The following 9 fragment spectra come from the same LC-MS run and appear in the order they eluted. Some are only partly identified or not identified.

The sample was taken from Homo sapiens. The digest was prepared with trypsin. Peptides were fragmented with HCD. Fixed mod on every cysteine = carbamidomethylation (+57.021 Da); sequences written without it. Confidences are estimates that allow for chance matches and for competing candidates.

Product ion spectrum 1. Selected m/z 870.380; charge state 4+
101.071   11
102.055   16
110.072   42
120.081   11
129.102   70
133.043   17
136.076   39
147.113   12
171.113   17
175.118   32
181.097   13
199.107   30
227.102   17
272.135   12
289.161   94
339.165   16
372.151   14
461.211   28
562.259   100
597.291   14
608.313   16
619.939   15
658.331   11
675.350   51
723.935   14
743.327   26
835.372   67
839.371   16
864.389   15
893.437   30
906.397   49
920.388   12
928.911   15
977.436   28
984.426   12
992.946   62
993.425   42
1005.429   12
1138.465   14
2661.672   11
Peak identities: y1+ +R at 175.118; y2+ +N at 289.161; y4+ +GD at 461.211; y5+ +T at 562.259; y6+ +I at 675.350; y7+ +C at 835.372; y8+ +A at 906.397; y9+ +A at 977.436; b6+ at 608.313; b9+ +VDA at 893.437; b11++ +HY at 597.291; b13++ +YE at 743.327; b15++ +QN at 864.389; b16++ +E at 928.911; b17++ +Q[Deamidated] at 993.425; y2-NH3+ at 272.135; b16-NH3++ at 920.388; b17-H2O++ at 984.426; int. PT-CO at 171.113; int. PT-H2O at 181.097; int. PT at 199.107; int. Q[Deamidated]P at 227.102; int. EQN at 372.151; immonium Q at 101.071; immonium E at 102.055; immonium H at 110.072; immonium C(cam) at 133.043; immonium Y at 136.076
First choice: KAAEAHVDAHYYEQNEQ[Deamidated]PTGTCAACITGDNR
How sure: moderate
Also possible: KAAEAHVDAHYYEQNEQPTGTCAACITGDNR isolated at M+1, very weak
Observed mass: 3477.491 Da

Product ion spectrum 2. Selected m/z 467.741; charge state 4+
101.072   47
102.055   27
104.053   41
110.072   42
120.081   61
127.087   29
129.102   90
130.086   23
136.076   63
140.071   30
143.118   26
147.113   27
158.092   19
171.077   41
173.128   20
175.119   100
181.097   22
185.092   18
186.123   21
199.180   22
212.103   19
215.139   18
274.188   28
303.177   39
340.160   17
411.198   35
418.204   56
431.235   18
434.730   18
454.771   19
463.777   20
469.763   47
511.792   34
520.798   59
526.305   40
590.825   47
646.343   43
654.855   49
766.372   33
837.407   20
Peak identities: y1+ +R at 175.119; y7++ at 469.763; y8++ +L at 526.305; y9++ +E at 590.825; y10++ +Q at 654.855; y1-NH3+ at 158.092; y10-NH3++ at 646.343; b2-H2O+ at 212.103; b3-H2O+ at 340.160; b4-H2O+ at 411.198; a1+ at 101.072; immonium E at 102.055; immonium M at 104.053; immonium H at 110.072
First choice: QTQAMQELHRVELER
How sure: strong
Explained intensity: 40% | Cleavages seen: 5 of 14 | Observed mass: 1866.935 Da | Order taken from the database: Q1-M5, H9-E14

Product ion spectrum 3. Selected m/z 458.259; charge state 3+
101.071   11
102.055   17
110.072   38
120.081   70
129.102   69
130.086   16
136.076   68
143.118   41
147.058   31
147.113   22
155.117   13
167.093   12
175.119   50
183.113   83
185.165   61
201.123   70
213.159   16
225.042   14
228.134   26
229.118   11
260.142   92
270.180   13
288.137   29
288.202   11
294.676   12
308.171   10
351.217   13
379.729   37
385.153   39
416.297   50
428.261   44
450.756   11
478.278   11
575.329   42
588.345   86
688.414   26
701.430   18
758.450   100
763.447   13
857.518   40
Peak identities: y1+ +R at 175.119; y2+ +I at 288.202; y3+ +K at 416.297; y5+ +GD at 588.345; y5++ at 294.676; y6+ +I at 701.430; y6++ at 351.217; y7+ +G at 758.450; y7++ at 379.729; y8+ +V at 857.518; b3-H2O+ at 385.153; int. GIG at 228.134; int. LVG at 270.180; immonium E at 102.055
First choice: [Carbamyl]-EVMLVGIGDKIR
How sure: very strong
Explained intensity: 36% | Cleavages seen: 7 of 11 | Observed mass: 1371.755 Da | Order taken from the database: E1-L4, G8-D9

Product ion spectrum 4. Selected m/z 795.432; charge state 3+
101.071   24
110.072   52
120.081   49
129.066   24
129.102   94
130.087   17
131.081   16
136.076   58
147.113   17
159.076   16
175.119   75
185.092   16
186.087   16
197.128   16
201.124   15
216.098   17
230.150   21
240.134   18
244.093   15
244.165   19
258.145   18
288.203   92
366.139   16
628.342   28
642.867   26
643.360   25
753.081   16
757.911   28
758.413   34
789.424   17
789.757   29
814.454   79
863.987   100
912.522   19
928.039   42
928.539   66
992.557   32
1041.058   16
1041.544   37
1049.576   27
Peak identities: y1+ +R at 175.119; y2+ +L at 288.203; y11++ at 642.867; y13++ +TE at 757.911; y14++ +L at 814.454; y15++ +V at 863.987; y16++ +K at 928.039; y17++ +E at 992.557; y18++ +N at 1049.576; b2+ +GA at 129.066; b3+ +G at 186.087; y18-NH3++ at 1041.058; a2+ at 101.071; precursor-H2O+++ at 789.424; precursor-NH3+++ at 789.757; int. GT-CO at 131.081; int. GT at 159.076; int. TN at 216.098; int. EK-CO at 230.150; int. EK-H2O at 240.134; int. NE at 244.093; int. EK at 258.145; y13++ 13C at 758.413; y16++ 13C at 928.539
First choice: GAGTNEKVLTEIIASRTPEELR
How sure: very strong
Explained intensity: 63% | Cleavages seen: 11 of 21 | Observed mass: 2383.274 Da | Order taken from the database: G1-A2, T10-E11, I12-E20

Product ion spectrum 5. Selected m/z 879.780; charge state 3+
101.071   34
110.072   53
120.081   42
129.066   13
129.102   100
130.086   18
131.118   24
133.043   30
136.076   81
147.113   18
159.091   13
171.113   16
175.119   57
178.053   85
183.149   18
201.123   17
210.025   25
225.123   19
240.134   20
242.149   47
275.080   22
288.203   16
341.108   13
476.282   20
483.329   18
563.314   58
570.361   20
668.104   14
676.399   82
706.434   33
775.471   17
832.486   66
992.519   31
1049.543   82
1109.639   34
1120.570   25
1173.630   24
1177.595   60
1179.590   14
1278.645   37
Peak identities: y1+ +R at 175.119; y2+ +L at 288.203; y4+ +ST at 476.282; y5+ +S at 563.314; y6+ +L at 676.399; y7+ +V at 775.471; y8+ +G at 832.486; y9+ +C at 992.519; y10+ +G at 1049.543; y11+ +A at 1120.570; y12+ +G at 1177.595; y13+ +T at 1278.645; b2+ +IQ at 242.149; b4+ +KL at 483.329; b5+ +S at 570.361; b2-NH3+ at 225.123; int. GA at 129.066; int. LS at 201.123; int. NC at 275.080; immonium Q at 101.071; immonium C(cam) at 133.043
First choice: IQKLSLQNCCLTGAGCGVLSSTLR isolated at M+1
How sure: weak
Also possible: IQKLSLQN[Deamidated]CCLTGAGCGVLSSTLR, very weak; IQKLSLQ[Deamidated]NCCLTGAGCGVLSSTLR, very weak
Observed mass: 2636.318 Da (M+1 peak)

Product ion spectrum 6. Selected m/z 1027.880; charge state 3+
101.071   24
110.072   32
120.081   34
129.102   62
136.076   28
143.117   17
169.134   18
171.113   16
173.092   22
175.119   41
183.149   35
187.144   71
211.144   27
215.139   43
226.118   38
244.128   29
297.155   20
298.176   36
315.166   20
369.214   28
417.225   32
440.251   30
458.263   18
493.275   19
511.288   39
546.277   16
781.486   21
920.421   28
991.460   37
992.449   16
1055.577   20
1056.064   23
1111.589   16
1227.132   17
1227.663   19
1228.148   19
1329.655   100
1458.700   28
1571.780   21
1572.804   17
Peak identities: y1+ +R at 175.119; y4+ +YAH at 546.277; y8+ at 920.421; y9+ +A at 991.460; y12+ +PQI at 1329.655; y13+ +E at 1458.700; y14+ +L at 1571.780; y19++ at 1055.577; y23++ at 1227.132; b2+ +TL at 215.139; b5+ +TAA at 458.263; b3-H2O+ at 298.176; b4-H2O+ at 369.214; b5-H2O+ at 440.251; b6-H2O+ at 511.288; a2+ at 187.144; int. AV-CO at 143.117; int. AV at 171.113; int. TA at 173.092; int. PI-CO at 183.149; int. PI at 211.144; int. QP at 226.118; int. TAA at 244.128; int. AQP at 297.155; int. TAAA at 315.166; immonium Q at 101.071; immonium H at 110.072; immonium Y at 136.076
First choice: TLTAAAVSGAQPILSKLEPQIASASEYAHR isolated at M+1
How sure: moderate
Also possible: TLTAAAVSGAQ[Deamidated]PILSKLEPQIASASEYAHR, very weak
Observed mass: 3080.618 Da (M+1 peak)

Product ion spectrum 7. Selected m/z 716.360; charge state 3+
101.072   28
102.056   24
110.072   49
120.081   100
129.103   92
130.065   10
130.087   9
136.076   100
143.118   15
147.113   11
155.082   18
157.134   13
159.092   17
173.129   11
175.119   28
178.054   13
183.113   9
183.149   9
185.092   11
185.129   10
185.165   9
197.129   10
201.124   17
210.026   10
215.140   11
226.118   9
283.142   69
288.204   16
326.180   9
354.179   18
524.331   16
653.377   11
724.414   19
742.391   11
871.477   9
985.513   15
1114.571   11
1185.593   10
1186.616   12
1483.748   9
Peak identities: y1+ +R at 175.119; y2+ +L at 288.204; y4+ +HV at 524.331; y5+ +E at 653.377; y6+ +A at 724.414; y7+ +F at 871.477; y8+ +N at 985.513; y9+ +E at 1114.571; y10+ +A at 1185.593; a2+ at 283.142; int. PG at 155.082; int. LA-CO at 157.134; int. SL-CO at 173.129; int. SL-H2O at 183.113; int. PS at 185.092; int. LA at 185.129; int. SL at 201.124; int. PGQA at 354.179; immonium Q at 101.072; immonium E at 102.056; immonium H at 110.072; immonium F at 120.081; immonium Y at 136.076
First choice: FYPGQAPSLAENFAEHVLR isolated at M+1
How sure: moderate
Also possible: FYPGQ[Deamidated]APSLAENFAEHVLR, very weak
Observed mass: 2146.058 Da (M+1 peak)

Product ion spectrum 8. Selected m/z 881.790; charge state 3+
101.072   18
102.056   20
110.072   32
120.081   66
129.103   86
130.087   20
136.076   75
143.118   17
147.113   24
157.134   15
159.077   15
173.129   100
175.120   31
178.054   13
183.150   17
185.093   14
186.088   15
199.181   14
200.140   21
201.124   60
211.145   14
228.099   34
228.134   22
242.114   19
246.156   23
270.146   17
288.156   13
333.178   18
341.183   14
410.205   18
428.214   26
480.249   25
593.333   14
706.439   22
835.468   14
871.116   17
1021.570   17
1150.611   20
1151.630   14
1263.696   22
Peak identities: y1+ +K at 147.113; y3+ +GE at 333.178; y4+ +F at 480.249; y5+ +L at 593.333; y7+ +NK at 835.468; y9+ +SV at 1021.570; y10+ +E at 1150.611; y11+ +L at 1263.696; b2+ +SL at 201.124; b3+ +S at 288.156; y1-H2O+ at 129.103; y1-NH3+ at 130.087; b3-H2O+ at 270.146; b5-H2O+ at 428.214; a2+ at 173.129; int. SA at 159.077; int. NA at 186.088; int. IN-CO at 200.140; int. IN at 228.134; immonium E at 102.056; immonium F at 120.081; immonium Y at 136.076
First choice: SLSSAINASTGN[Deamidated]YLLESVNKLFGEK
How sure: weak
Also possible: SLSSAIN[Deamidated]ASTGNYLLESVNKLFGEK, weak; SLSSAINASTGNYLLESVNKLFGEK isolated at M+1, very weak
Observed mass: 2642.348 Da

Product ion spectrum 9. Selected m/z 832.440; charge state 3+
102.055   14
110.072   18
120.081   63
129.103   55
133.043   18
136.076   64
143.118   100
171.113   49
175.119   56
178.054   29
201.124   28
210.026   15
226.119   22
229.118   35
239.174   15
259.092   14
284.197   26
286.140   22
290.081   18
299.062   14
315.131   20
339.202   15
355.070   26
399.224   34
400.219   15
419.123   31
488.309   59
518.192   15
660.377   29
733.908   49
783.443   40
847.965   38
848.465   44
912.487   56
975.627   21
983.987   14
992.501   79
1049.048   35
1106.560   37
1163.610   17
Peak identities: y1+ +R at 175.119; y8++ at 488.309; y12++ at 660.377; y13++ +F at 733.908; y14++ +V at 783.443; y15++ +E at 847.965; y16++ +E at 912.487; y17++ +C at 992.501; y18++ +L at 1049.048; y19++ +D at 1106.560; b2+ +GL at 171.113; b3+ +L at 284.197; b4+ +D at 399.224; y17-NH3++ at 983.987; a2+ at 143.118; int. LD-CO at 201.124; int. LD at 229.118; int. EE at 259.092; int. CE at 290.081; int. CEE at 419.123; int. DLCE at 518.192; immonium E at 102.055; immonium F at 120.081; immonium C(cam) at 133.043; immonium Y at 136.076; y15++ 13C at 848.465
First choice: GLLDLCEEVFGTADLYRVLGVR
How sure: very strong
Explained intensity: 78% | Cleavages seen: 11 of 21 | Observed mass: 2494.298 Da | Order taken from the database: G1-L2, G11-D14, L15-V21